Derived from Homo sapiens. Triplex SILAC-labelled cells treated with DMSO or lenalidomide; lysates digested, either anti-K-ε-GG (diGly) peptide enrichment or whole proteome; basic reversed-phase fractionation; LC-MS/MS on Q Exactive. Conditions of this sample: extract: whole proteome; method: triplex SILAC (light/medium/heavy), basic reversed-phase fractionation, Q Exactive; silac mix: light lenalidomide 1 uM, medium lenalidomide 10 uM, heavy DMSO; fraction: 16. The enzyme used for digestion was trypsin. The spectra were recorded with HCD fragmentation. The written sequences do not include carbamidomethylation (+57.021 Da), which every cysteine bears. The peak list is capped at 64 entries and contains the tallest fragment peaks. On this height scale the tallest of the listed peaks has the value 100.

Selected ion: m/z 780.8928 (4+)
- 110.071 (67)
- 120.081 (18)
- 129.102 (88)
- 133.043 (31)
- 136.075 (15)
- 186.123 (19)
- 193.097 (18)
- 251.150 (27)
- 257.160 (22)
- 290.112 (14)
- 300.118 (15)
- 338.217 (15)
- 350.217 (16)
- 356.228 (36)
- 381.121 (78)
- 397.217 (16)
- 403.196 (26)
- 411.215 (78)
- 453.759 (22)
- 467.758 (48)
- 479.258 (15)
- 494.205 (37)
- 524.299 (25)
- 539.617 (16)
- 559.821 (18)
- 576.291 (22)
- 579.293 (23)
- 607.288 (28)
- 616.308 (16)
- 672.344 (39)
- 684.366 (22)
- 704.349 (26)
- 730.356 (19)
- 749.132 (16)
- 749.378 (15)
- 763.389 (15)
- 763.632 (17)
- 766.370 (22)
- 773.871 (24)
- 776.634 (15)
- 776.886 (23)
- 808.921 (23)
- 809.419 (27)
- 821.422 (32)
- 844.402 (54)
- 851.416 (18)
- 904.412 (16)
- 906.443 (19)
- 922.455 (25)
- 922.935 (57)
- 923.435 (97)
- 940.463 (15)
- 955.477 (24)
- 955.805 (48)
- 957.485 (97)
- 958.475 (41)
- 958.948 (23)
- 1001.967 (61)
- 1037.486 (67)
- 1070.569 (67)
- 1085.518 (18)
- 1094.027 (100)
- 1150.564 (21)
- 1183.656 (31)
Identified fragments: immonium H (110.07), b3-H2O 2+ (120.08), immonium C(cam) (133.04), int GK (186.12), int HI (251.15), b3 (257.16), b4-H2O (338.22), b4 (356.23), b8 2+ (411.22), b9 2+ (467.76), b10 2+ (524.30), b11 2+ (559.82), y5 (576.29), b7 (684.37), y6 (704.35), y12 2+ (766.37), precursor-NH3 4+ (776.63), precursor-NH3 4+ iso1 (776.89), b8 (821.42), y7 (851.42), y24 3+ (922.46), y15 2+ (922.94), y15 2+ iso1 (923.44), y25 3+ (955.48), y25 3+ iso1 (955.81), y17 2+ (1001.97), y18 2+ (1037.49), y19-NH3 2+ (1085.52), y19 2+ (1094.03), y20 2+ (1150.56)
Rank 1: AGKVEAQHILASAPTDRNLCHFQALGCR (90%)
Mods: only the fixed ones | Molecular formula: C132H214N44O40S2 | Calculated mass: 3119.5505 Da | Error: -2.7 ppm | Intensity explained: 52% | Bond coverage: 12 of 27 | Protein match: Pyrroline-5-carboxylate reductase 3 (PYCR3, Q53H96) | Organism: Homo sapiens | Neutral mass: 3119.542 Da | Residues whose order the peaks leave open: A1-K3, E5-Q7, S12-A13, P14-D16, R17-H21, A24-R28